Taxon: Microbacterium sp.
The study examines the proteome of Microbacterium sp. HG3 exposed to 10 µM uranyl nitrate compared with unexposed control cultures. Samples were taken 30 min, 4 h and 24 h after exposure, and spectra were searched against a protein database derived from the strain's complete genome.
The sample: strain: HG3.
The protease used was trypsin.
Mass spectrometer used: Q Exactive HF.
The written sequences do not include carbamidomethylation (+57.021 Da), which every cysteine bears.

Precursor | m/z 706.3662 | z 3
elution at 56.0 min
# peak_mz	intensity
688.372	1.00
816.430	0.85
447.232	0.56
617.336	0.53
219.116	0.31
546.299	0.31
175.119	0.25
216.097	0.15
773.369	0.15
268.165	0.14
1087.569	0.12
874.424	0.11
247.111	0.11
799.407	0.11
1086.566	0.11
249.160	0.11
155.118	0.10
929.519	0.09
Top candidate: M[Oxidation]VFHEITKDAIQAAVGNTR 0.99
Modifications: oxidation on M1; Monoisotopic mass: 2116.0735 Da; Precursor mass error: +1.5 ppm; Explained intensity: 87%; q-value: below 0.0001; Observed mass: 2116.077 Da; Order not shown by the fragments: M1-V2, F3-I6, T7-A10, G16-T18
Annotation: 175.119 y1 | 216.097 internal NT | 219.116 a2 | 247.111 b2 | 447.232 y4 | 546.299 y5 | 617.336 y6 | 688.372 y7 | 773.369 b6 | 799.407 y8-NH3 | 816.430 y8 | 929.519 y9